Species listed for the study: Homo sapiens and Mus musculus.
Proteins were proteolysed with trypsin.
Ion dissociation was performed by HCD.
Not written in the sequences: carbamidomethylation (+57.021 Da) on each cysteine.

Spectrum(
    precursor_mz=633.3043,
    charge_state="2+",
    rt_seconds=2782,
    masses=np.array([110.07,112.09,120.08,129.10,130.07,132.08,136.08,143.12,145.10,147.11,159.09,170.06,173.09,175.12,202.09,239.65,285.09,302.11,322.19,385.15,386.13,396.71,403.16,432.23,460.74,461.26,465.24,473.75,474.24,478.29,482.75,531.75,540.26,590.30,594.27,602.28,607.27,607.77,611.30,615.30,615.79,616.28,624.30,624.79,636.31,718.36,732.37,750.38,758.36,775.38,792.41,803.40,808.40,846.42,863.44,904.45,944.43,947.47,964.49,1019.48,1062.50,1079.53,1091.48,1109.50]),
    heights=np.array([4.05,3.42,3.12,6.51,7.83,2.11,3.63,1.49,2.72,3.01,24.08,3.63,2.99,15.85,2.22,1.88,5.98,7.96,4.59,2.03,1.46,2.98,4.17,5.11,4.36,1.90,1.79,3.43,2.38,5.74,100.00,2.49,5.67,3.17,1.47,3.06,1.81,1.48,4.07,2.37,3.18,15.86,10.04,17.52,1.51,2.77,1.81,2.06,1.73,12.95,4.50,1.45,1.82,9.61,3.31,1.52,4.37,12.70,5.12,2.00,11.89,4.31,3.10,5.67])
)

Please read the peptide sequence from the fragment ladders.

Precursor m/z = 633.3043, charge = 2+, neutral mass = 1264.594 Da.

y ions read from the C-terminal end; the starting point is water plus a proton (19.018):
y1 175.12: +156.10 = R
y2 322.19: +147.07 = F
y3 478.29: +156.10 = R
y 792.41: +314.12 = a gap, perhaps Q + W
y 863.44: +71.03 = A
y 964.49: +101.05 = T
y 1079.53: +115.04 = D
Subtracting the last y ion from MH+: 186.07 = W

b ladder, starting at 1.007 for a proton, read from the N-terminus:
b2 302.11: +301.10 = a gap, perhaps D + W
b3 403.16: +101.05 = T
b 944.43: +541.27 = a gap that this step does not resolve
b 1091.48: +147.05 = F
What is left from the last b ion to MH+ less water: 156.11 = R

Partial sequence: WDTA(314.12 Da)RFR.

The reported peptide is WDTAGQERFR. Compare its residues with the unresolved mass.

314.12: GQE, 314.123 by calculation
Whole peptide: calculated 1264.595 Da, measured 1264.594.

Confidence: 99%
What each peak is:
y1	175.12
y2	322.19
y3	478.29
y6	792.41
y6^2+	396.71
y7	863.44
y7^2+	432.23
y8	964.49
y8^2+	482.75
y9	1079.53
y9^2+	540.26
b2	302.11
b3	403.16
b8	944.43
b9	1091.48
y3-17	461.26
y4-17	590.30
y5-17	718.36
y6-17	775.38
y7-17	846.42
y8-17	947.47
y8-18^2+	473.75
y8-17^2+	474.24
y9-17	1062.50
y9-17^2+	531.75
b3-18	385.15
precursor-18^2+	624.30
precursor-17^2+	624.79
int. TA-28	145.10
int. TA	173.09
imm R-17	112.09
imm F	120.08
imm W	159.09